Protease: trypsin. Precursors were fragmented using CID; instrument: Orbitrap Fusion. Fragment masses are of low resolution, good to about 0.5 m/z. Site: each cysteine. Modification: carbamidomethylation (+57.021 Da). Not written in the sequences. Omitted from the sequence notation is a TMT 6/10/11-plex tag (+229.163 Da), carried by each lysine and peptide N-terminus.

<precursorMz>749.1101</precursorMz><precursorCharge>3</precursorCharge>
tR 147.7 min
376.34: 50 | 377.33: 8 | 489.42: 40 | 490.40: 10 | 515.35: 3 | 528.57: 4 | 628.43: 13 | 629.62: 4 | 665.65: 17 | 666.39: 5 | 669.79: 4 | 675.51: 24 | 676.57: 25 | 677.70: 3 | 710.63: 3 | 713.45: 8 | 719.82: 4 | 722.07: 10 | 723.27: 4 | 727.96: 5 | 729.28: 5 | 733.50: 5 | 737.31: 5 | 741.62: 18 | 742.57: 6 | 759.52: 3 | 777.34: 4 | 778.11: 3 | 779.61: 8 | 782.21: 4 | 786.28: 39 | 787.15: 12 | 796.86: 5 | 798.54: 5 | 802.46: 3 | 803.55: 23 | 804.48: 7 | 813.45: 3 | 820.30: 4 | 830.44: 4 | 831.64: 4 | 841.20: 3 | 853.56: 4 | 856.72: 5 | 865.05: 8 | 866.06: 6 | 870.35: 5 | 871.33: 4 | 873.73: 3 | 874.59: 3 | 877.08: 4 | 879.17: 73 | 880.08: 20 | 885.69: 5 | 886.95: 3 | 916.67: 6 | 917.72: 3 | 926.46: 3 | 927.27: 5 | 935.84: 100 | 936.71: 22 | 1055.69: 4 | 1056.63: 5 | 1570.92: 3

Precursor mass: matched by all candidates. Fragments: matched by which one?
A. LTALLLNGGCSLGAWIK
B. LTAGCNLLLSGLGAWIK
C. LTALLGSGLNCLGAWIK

Candidate C: LTALLGSGLNCLGAWIK. For the b and y ions, the match counts are 10 for A, 8 for B and 13 for C.

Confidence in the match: 99%
Peak annotations: 935.84 [b16(2+)] | 879.17 [b15(2+)] | 376.34 [y1] | 489.42 [y2] | 786.28 [b14(2+)] | 675.51 [y3] | 803.55 [y5] | 741.62 [b5 or b13-H2O(2+)] | 665.65 [b11(2+)] | 628.43 [b4] | 722.07 [b12(2+)] | 490.40 [y2 iso1] | 377.33 [y1 iso1] | 804.48 [y5 iso1] | 916.67 [y6] | 798.54 [b6] | 885.69 [b7] | 528.57 [b9(2+)] | 629.62 [b4 iso1] | 1055.69 [b9] | 917.72 [y6 iso1] | 1570.92 [b14] | 515.35 [b3]